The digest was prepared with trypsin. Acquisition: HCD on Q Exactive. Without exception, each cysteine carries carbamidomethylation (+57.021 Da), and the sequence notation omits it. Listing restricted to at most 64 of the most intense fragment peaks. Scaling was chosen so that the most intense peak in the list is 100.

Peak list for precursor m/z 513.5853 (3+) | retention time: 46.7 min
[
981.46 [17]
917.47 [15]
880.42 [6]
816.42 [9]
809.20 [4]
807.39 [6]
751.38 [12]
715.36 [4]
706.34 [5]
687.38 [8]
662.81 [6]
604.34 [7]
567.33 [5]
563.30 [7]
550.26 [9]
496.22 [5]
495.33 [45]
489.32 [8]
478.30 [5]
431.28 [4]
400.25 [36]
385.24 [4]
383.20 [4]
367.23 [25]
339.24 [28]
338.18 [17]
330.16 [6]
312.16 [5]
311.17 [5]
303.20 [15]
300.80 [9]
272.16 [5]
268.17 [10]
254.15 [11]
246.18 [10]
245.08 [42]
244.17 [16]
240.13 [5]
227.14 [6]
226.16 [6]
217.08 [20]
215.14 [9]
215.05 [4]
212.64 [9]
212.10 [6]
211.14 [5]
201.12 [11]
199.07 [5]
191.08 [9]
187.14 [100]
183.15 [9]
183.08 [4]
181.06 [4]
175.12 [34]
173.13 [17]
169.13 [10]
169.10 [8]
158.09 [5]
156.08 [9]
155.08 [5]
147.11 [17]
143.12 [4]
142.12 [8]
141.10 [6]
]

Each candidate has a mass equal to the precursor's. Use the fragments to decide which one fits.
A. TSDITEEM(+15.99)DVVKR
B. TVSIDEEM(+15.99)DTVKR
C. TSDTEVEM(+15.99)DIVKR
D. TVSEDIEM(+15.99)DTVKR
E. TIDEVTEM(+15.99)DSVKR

Option E, TIDEVTEM(+15.99)DSVKR.

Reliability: 0.99
Peak assignments: 175.12 (y1) | 489.32 (y4) | 604.34 (y5) | 751.38 (y6) | 880.42 (y7) | 981.46 (y8) | 662.81 (y11 2+) | 215.14 (b2) | 330.16 (b3) | 158.09 (y1-NH3) | 687.38 (y6-CH4SO) | 816.42 (y7-CH4SO) | 917.47 (y8-CH4SO) | 312.16 (b3-H2O) | 187.14 (a2)